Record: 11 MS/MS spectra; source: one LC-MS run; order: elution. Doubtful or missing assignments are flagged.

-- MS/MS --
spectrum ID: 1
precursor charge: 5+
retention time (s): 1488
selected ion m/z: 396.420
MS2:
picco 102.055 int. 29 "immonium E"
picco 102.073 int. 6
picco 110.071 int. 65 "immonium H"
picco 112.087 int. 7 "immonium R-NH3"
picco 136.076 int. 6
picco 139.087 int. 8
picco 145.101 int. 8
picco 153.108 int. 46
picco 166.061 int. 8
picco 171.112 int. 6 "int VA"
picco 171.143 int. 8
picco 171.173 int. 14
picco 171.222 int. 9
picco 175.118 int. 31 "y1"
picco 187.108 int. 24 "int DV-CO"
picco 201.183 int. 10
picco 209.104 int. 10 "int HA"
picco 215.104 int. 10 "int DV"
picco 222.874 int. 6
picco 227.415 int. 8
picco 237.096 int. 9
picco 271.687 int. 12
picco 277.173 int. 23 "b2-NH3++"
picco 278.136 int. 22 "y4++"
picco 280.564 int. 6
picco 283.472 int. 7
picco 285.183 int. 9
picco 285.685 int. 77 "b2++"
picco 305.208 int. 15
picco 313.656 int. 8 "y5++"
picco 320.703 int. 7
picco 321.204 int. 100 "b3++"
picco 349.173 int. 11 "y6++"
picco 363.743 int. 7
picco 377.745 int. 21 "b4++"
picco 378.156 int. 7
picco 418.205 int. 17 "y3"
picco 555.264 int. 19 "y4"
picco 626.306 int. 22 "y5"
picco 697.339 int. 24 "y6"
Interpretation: (+304.21)-KHALLEADVAAHQDR
Reliability: low, 50%
Other candidates: K(+304.21)HALLEADVAAHQDR [low, 45%]
Neutral mass: 1977.064 Da

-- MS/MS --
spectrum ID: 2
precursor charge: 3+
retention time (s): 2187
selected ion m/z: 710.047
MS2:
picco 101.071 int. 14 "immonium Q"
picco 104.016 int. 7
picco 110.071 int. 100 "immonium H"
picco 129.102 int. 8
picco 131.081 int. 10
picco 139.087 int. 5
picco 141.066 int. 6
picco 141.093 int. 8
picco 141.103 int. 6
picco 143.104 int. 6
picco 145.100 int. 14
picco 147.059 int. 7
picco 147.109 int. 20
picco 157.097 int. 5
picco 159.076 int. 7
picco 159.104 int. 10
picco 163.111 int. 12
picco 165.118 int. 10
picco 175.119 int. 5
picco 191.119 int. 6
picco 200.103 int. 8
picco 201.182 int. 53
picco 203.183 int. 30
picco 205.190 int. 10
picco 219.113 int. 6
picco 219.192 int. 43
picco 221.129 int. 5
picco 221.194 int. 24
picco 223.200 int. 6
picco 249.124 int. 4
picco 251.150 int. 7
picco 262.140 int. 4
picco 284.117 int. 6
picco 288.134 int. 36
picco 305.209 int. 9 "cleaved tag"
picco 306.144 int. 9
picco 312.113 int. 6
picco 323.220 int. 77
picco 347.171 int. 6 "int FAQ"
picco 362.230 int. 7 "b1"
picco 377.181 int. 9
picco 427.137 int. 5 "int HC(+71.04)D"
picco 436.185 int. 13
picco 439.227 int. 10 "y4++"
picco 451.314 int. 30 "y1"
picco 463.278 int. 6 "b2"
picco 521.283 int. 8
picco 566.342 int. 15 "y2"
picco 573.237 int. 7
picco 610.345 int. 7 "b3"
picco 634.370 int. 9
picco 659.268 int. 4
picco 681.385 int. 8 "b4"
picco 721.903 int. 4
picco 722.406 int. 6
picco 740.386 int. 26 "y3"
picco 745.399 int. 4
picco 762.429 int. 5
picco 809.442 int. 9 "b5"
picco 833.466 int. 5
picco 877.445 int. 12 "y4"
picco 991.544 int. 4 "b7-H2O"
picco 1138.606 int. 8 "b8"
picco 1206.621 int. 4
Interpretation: (+304.21)-GTFAQLSELHC(+71.04)DK(+304.21)
Reliability: high, 90%
Other candidates: none
Molecular formula: C79[13C]14H150N24[15N]2O28S
Bonds covered: 10 of 12
Neutral mass: 2127.119 Da
Order taken from the database: L6-E8

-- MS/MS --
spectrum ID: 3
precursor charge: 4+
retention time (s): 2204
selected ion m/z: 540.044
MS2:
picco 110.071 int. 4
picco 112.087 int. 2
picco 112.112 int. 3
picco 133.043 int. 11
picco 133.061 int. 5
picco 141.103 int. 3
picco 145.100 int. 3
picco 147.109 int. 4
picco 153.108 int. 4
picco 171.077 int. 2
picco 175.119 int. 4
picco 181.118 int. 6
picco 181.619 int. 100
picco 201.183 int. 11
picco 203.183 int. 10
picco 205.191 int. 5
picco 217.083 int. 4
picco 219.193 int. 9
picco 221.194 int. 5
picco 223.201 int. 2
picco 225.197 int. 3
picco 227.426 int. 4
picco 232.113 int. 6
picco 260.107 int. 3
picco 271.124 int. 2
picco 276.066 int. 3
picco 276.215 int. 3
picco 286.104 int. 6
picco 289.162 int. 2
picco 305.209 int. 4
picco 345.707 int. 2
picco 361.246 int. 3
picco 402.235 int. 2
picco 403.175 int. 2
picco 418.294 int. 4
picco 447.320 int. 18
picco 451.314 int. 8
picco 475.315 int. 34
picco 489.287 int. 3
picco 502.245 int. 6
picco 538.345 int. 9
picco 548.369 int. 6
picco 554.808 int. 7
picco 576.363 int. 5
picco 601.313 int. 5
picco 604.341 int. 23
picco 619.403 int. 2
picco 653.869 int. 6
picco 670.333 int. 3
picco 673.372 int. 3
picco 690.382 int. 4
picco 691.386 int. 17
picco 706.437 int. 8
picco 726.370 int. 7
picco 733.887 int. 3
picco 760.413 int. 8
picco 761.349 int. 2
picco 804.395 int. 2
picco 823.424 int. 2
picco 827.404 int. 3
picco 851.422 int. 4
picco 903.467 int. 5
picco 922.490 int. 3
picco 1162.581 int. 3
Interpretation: none found
Neutral mass: 2156.147 Da

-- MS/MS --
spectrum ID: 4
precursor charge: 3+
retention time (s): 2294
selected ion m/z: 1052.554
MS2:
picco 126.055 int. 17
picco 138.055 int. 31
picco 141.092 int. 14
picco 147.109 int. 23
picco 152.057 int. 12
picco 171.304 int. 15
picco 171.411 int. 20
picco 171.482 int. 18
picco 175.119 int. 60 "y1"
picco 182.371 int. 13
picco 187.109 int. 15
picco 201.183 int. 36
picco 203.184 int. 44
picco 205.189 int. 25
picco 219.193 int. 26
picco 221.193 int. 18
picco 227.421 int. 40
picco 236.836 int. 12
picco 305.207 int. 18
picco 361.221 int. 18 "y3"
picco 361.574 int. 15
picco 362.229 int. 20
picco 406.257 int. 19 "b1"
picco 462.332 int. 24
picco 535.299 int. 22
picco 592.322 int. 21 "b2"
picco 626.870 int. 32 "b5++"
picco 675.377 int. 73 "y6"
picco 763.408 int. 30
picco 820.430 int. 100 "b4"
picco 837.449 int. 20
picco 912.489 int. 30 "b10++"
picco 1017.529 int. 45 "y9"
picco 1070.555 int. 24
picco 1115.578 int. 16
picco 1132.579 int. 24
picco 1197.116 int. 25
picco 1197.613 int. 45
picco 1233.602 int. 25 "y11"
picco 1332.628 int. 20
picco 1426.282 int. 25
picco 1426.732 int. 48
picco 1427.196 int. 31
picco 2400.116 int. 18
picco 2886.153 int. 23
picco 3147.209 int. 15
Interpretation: (+304.21)-TE(+57.02)IDK(+304.21)PSQMQVTDVQDNSISVR
Reliability: low, 40%
Other candidates: (+304.21)-TEID(+57.02)K(+304.21)PSQMQVTDVQDNSISVR [very low, 30%]
Neutral mass: 3154.640 Da

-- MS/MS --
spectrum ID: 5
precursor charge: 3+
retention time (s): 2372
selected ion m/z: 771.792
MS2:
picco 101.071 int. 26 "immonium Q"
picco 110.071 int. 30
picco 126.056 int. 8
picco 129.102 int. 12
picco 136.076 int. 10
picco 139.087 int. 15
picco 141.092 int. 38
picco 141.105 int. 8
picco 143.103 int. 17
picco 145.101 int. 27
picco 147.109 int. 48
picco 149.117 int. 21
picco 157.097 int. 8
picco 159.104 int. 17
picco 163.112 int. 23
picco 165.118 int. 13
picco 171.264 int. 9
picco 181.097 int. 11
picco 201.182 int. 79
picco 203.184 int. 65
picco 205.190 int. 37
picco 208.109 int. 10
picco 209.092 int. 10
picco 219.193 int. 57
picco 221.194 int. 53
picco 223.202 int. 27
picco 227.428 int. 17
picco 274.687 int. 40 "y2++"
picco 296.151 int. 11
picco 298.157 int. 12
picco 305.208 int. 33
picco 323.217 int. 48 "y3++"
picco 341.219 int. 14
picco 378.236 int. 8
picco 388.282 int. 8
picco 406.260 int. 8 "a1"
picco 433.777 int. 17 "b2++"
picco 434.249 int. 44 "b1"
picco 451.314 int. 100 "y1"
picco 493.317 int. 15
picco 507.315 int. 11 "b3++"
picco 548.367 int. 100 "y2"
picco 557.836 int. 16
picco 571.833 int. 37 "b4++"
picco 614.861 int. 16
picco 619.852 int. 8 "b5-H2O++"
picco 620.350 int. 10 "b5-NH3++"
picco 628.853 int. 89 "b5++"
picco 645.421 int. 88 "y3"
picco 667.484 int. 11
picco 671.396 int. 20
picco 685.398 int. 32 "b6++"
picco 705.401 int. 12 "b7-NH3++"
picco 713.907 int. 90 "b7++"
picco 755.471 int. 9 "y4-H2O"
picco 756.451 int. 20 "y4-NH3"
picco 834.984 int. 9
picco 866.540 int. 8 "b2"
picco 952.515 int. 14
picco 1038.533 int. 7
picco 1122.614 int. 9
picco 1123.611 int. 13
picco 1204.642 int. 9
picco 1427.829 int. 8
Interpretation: (+304.21)-EK(+304.21)FENLGIQPPK(+304.21) via the M+1 peak
Reliability: very high, 98%
Other candidates: none
Molecular formula: C85[13C]21H174N25[15N]3O28
Bonds covered: 10 of 11
Source protein: Proteasome 26S subunit, ATPase 3 (PSMC3, A0A452E356)
Protein's organism: Capra hircus
Neutral mass: 2312.354 Da (M+1 peak)
Order taken from the database: I8-Q9

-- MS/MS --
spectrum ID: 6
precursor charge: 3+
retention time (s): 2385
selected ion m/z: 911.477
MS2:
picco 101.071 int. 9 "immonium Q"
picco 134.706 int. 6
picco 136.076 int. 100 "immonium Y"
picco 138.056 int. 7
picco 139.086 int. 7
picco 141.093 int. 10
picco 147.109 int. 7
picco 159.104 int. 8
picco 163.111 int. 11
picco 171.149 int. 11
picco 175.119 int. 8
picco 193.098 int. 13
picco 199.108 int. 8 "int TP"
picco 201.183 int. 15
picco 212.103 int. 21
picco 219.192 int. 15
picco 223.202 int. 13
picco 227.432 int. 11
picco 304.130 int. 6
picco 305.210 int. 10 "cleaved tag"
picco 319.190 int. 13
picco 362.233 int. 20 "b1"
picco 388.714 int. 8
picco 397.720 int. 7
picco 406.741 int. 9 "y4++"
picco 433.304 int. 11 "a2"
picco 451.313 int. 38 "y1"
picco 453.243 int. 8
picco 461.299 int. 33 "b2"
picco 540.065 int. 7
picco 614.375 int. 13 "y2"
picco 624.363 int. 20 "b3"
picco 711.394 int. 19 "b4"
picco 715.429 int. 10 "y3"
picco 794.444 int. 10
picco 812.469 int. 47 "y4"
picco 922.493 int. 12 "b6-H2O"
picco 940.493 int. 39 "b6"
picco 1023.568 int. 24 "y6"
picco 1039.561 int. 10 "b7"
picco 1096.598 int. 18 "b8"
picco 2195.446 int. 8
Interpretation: (+304.21)-GVYSTQVGYAGGYTPNPTYK(+304.21) via the M+1 peak
Reliability: very high, 99%
Other candidates: none
Molecular formula: C111[13C]14H187N29[15N]2O37
Bonds covered: 12 of 19
Source protein: Mitochondrial peptide methionine sulfoxide reductase (MSRA, A0A8C2QTI4)
Protein's organism: Capra hircus
Neutral mass: 2731.409 Da (M+1 peak)
Order taken from the database: T5-Q6, Y9-T14, P15-N16

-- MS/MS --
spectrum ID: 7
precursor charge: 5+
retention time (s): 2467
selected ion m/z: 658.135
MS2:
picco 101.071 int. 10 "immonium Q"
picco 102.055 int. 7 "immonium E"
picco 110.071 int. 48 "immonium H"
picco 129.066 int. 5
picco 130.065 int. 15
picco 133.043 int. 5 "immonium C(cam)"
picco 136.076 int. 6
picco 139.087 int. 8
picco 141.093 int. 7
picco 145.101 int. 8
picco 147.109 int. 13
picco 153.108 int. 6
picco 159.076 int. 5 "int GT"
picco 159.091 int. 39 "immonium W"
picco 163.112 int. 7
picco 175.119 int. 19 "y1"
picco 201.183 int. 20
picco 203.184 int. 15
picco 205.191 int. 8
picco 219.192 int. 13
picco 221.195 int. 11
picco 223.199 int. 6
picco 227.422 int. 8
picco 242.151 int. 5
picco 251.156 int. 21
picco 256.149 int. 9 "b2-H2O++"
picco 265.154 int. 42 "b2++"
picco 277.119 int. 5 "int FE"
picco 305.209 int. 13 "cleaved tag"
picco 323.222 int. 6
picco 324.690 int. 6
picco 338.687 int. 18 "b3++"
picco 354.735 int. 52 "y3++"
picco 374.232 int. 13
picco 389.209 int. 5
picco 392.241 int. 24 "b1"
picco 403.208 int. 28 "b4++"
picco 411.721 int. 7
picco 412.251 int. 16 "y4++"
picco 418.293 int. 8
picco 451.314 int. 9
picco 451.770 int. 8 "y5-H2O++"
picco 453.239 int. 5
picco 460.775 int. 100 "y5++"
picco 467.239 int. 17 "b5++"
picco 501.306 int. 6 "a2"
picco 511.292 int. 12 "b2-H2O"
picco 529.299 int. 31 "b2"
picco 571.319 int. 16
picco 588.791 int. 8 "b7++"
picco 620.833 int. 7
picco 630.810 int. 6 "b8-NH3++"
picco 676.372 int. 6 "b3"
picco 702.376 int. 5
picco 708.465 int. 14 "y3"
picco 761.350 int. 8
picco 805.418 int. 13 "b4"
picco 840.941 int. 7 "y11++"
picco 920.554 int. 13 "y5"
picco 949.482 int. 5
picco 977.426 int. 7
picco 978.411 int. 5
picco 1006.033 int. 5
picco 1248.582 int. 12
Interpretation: (+304.21)-SHFEQWGTLTDC(+57.02)VVMRDPN(+0.98)TK(+304.21)R
Reliability: very high, 99%
Other candidates: none
Molecular formula: C128[13C]14H224N40[15N]2O43S2
Bonds covered: 11 of 21
Neutral mass: 3285.639 Da
Order taken from the database: W6-G7, T8-D11, C12-D17, T20-K21

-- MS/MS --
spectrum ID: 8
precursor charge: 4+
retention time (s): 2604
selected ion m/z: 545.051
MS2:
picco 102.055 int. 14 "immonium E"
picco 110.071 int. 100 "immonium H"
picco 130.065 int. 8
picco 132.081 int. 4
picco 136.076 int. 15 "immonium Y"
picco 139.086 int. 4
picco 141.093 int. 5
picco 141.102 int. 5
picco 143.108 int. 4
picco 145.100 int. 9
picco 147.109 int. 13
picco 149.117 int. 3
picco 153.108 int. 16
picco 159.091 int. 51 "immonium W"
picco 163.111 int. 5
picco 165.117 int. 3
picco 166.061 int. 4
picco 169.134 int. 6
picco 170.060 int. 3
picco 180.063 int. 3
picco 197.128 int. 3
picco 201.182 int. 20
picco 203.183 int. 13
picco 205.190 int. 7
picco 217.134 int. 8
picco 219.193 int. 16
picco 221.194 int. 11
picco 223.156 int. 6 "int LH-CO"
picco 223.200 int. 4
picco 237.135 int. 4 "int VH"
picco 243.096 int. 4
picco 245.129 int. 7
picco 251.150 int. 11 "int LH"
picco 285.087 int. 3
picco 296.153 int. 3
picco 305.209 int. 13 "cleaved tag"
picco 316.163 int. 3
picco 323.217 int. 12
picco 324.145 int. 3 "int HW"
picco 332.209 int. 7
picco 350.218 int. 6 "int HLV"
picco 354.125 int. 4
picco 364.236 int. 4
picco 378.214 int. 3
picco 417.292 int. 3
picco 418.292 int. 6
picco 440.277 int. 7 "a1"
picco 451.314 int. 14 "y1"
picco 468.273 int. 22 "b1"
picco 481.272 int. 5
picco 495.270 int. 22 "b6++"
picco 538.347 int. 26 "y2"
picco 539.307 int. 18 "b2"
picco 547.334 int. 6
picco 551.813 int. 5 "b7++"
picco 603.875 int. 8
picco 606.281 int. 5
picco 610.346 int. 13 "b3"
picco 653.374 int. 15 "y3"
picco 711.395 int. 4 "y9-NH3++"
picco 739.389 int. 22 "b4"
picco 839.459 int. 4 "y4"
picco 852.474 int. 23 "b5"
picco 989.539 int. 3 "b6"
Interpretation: (+304.21)-YAAELHLVHWN(+0.98)SK(+304.21)
Reliability: very high, 99%
Other candidates: none
Molecular formula: C87[13C]14H153N25[15N]2O26
Bonds covered: 11 of 12
Neutral mass: 2176.175 Da
Order taken from the database: V8-H9

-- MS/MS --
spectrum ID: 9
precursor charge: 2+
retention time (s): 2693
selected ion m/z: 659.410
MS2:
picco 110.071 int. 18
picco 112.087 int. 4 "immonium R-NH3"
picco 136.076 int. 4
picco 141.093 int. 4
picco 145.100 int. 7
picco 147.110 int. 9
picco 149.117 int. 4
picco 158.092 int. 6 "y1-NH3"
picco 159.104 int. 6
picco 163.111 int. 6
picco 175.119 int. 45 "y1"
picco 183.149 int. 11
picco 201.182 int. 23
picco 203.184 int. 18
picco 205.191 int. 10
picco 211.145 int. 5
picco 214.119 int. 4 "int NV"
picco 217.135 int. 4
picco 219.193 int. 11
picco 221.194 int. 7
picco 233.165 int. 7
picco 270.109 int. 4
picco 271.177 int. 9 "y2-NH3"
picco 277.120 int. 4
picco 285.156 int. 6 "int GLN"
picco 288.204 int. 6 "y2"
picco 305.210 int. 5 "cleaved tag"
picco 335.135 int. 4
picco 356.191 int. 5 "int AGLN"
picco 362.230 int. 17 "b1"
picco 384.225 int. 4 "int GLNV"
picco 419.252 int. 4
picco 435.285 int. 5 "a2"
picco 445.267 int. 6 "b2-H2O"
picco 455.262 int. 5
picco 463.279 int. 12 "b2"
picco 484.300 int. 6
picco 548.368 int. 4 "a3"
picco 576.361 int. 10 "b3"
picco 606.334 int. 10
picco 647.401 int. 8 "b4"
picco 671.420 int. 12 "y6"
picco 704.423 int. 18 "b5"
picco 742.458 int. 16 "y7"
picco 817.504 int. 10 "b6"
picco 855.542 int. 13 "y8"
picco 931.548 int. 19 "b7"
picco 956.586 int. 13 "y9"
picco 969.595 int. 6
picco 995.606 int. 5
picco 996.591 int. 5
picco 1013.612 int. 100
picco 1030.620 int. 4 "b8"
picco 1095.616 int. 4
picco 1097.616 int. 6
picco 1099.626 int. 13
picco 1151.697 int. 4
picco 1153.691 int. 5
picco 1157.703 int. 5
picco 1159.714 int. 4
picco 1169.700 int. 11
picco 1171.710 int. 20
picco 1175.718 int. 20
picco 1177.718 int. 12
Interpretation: (+304.21)-GTIAGLNVLR
Reliability: very high, 99%
Other candidates: none
Molecular formula: C51[13C]7H104N17[15N]O16
Bonds covered: 9 of 9
Neutral mass: 1316.805 Da
Cleavage: one end was not made by the enzyme
Order taken from the database: none

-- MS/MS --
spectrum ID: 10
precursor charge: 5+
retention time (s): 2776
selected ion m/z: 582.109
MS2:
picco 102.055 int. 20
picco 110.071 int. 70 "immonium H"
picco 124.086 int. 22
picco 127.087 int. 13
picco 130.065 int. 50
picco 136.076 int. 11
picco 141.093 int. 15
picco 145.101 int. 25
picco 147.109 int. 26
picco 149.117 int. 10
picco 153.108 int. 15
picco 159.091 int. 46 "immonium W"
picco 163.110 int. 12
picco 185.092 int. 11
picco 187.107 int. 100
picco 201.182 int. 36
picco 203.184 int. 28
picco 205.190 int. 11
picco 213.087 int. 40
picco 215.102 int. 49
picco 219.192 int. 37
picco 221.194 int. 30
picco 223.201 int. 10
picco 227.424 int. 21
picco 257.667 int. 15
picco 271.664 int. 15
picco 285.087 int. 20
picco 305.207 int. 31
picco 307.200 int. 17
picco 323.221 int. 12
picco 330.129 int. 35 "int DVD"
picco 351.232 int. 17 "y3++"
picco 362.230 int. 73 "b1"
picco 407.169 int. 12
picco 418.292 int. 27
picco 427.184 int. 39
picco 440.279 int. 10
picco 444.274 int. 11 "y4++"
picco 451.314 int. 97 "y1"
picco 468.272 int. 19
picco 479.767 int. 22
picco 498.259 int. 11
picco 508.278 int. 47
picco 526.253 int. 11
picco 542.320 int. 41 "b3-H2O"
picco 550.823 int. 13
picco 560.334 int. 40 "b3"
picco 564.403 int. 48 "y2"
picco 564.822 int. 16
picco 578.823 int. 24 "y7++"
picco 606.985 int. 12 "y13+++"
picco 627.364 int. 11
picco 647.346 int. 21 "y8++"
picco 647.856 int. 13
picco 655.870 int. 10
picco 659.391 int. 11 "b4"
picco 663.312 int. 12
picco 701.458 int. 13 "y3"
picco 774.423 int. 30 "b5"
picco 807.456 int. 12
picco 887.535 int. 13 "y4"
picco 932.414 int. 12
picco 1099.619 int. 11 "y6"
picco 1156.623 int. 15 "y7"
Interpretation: (+304.21)-GPTVDVDVPDVDVHGPDWHLK(+304.21) via the M+1 peak
Reliability: very high, 99%
Other candidates: none
Molecular formula: C117[13C]14H201N33[15N]2O39
Bonds covered: 12 of 20
Neutral mass: 2905.509 Da (M+1 peak)
Order taken from the database: P2-T3, V6-V8, P9-V13, P16-D17

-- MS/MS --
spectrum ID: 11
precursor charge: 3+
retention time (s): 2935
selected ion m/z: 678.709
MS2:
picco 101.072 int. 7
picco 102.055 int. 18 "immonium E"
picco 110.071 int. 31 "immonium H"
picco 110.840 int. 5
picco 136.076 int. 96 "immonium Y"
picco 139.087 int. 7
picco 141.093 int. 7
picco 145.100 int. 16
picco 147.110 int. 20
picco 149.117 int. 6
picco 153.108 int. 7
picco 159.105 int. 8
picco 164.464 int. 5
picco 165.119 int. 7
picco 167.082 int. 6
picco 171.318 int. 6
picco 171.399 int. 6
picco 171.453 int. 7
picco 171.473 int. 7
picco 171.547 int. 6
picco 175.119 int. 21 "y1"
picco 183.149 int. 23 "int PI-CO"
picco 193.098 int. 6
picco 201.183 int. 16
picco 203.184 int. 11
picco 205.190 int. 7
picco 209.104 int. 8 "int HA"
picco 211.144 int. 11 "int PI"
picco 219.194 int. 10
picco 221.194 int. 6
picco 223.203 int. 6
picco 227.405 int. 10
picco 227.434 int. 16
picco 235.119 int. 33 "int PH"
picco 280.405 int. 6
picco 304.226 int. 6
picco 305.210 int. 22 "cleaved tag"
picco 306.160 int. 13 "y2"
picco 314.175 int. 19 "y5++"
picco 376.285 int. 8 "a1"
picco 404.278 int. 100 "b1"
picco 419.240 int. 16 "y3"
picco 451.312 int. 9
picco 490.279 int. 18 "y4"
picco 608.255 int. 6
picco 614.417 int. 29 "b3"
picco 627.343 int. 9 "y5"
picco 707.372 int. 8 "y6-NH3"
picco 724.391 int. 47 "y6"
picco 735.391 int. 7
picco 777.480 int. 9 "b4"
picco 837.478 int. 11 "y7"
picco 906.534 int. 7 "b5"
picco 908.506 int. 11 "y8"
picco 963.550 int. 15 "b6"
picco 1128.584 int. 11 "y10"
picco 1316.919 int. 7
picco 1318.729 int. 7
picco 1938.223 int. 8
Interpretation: (+304.21)-VPIYEGYALPHAIMR
Reliability: very high, 99%
Other candidates: none
Molecular formula: C88[13C]7H148N23[15N]O23S
Bonds covered: 13 of 14
Neutral mass: 2033.105 Da
Cleavage: one end was not made by the enzyme
Order taken from the database: P2-I3

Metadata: The sample under study is from Capra hircus. Recorded for this sample: strain: Anhui white goat; material: ovary; itraq mix: prepubertal and pubertal ovaries. Protein cleavage by trypsin. Tandem mass spectra were obtained on Q Exactive HF.